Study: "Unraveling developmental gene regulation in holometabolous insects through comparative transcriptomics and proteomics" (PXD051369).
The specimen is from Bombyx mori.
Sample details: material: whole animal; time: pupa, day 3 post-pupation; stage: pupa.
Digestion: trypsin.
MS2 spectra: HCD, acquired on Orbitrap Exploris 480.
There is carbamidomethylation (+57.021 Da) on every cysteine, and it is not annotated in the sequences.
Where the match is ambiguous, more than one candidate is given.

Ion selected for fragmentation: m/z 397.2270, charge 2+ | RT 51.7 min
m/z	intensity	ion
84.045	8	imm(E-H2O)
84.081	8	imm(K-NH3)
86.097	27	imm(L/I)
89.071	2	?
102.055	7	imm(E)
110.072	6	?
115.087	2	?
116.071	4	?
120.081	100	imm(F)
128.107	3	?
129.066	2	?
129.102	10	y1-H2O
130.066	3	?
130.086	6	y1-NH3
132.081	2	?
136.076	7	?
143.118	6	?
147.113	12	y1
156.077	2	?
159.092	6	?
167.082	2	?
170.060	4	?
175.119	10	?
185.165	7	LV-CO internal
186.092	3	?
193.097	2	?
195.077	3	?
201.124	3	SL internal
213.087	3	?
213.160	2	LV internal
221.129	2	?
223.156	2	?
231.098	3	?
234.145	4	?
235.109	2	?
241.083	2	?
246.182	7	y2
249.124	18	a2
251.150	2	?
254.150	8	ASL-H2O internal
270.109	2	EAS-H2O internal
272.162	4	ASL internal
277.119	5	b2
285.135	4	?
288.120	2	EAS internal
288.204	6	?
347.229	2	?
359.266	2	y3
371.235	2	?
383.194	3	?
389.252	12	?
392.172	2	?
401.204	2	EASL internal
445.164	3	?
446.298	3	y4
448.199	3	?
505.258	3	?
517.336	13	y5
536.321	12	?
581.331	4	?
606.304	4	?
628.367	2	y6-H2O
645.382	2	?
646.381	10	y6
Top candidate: FEASLVK, secure, 98%
Mods: none
Molecular formula: C37H60N8O11
Matched intensity: 64%
Bonds covered: 6 of 6
Source protein: Endoplasmic reticulum resident protein 29 (A0A8R1WIC2)
Residues: 41-47
Organism: Bombyx mori
Order taken from the database: none